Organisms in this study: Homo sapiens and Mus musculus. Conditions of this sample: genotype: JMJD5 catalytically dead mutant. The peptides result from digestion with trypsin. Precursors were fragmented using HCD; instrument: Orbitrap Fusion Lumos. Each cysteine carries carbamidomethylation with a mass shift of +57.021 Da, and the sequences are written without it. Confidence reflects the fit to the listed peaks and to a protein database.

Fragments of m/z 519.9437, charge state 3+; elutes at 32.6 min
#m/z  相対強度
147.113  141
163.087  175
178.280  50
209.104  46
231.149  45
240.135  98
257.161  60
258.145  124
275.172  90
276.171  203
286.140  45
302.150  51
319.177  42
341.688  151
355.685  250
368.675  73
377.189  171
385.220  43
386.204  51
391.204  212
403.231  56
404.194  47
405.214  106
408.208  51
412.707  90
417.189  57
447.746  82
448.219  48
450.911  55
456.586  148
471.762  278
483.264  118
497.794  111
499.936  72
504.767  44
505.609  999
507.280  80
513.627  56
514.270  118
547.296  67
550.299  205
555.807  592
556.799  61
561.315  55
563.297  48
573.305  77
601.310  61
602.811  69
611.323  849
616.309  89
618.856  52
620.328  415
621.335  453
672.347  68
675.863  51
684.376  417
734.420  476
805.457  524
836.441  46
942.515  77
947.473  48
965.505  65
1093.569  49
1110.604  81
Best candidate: (+43.01)-FKEPAHALAFQQK
Posterior probability: 80%
Marked peaks: 147.113 -> y1; 275.172 -> y2; 403.231 -> y3; 550.299 -> y4; 621.335 -> y5; 734.420 -> y6; 805.457 -> y7; 942.515 -> y8; 471.762 -> y8(2+); 507.280 -> y9(2+); 1110.604 -> y10; 555.807 -> y10(2+); 620.328 -> y11(2+); 684.376 -> y12(2+); 456.586 -> y12(3+); 319.177 -> b2; 448.219 -> b3; 616.309 -> b5; 377.189 -> b6(2+); 412.707 -> b7(2+); 504.767 -> b9(2+); 257.161 -> y2-H2O; 258.145 -> y2-NH3; 385.220 -> y3-H2O; 386.204 -> y3-NH3; 547.296 -> y10-NH3(2+); 611.323 -> y11-H2O(2+); 675.863 -> y12-NH3(2+); 302.150 -> b2-NH3; 368.675 -> b6-NH3(2+); 404.194 -> b7-NH3(2+); 163.087 -> a1; 514.270 -> parent-NH3(3+); 209.104 -> internal AH; 561.315 -> internal PAHALA